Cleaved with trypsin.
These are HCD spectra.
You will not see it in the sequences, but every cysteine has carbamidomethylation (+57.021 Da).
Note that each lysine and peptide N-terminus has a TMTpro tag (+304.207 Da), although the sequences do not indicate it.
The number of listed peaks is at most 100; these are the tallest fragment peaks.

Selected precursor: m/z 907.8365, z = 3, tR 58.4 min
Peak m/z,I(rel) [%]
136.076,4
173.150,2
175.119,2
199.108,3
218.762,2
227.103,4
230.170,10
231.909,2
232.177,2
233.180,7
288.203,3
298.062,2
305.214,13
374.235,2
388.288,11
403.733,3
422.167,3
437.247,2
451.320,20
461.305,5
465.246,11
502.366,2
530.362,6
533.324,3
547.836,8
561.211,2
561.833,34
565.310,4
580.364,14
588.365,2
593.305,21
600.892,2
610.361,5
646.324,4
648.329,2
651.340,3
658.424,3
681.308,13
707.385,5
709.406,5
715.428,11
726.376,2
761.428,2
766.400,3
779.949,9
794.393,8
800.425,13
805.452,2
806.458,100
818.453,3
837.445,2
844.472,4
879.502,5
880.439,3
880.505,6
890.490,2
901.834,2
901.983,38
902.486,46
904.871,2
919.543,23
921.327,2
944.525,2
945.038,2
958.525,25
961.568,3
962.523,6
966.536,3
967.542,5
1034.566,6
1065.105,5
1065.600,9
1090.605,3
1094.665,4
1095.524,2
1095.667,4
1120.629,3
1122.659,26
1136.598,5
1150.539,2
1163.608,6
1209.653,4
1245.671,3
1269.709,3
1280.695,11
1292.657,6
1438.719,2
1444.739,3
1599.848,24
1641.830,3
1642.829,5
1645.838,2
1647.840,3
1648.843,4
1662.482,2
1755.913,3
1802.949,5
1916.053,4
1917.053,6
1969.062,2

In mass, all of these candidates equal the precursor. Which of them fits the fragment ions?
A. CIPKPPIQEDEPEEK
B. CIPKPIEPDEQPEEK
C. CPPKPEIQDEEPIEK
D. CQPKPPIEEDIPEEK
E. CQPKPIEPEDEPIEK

Option D. How many b and y ions does each candidate match? 8 for A, 8 for B, 8 for C, 24 for D and 17 for E.

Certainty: 0.99
Ion assignments: {"y1": 451.32, "y2": 580.36, "y3": 709.41, "y4": 806.46, "y4 2+": 403.73, "y5": 919.54, "y6": 1034.57, "y7": 1163.61, "y8": 1292.66, "y11": 1599.85, "y11 2+": 800.43, "y13 2+": 1065.11, "b1": 465.25, "b2": 593.31, "b4": 1122.66, "b4 2+": 561.83, "b5 2+": 610.36, "b7 2+": 715.43, "b8 2+": 779.95, "b9 2+": 844.47, "b10": 1802.95, "b10 2+": 901.98, "b11": 1916.05, "b11 2+": 958.53, "y14-NH3 2+": 1120.63, "a1": 437.25, "a2": 565.31, "a4": 1094.67, "precursor-H2O 3+": 901.83, "int(PE-CO)": 199.11, "int(PE)": 227.10, "int(PK-CO)": 502.37, "int(PK)": 530.36, "int(QPK)": 658.42, "int(PPIEED)": 681.31, "cleaved tag": 305.21, "b10 2+ M+1": 902.49, "y13 2+ M+1": 1065.60, "a4 M+1": 1095.67, "b11 M+1": 1917.05}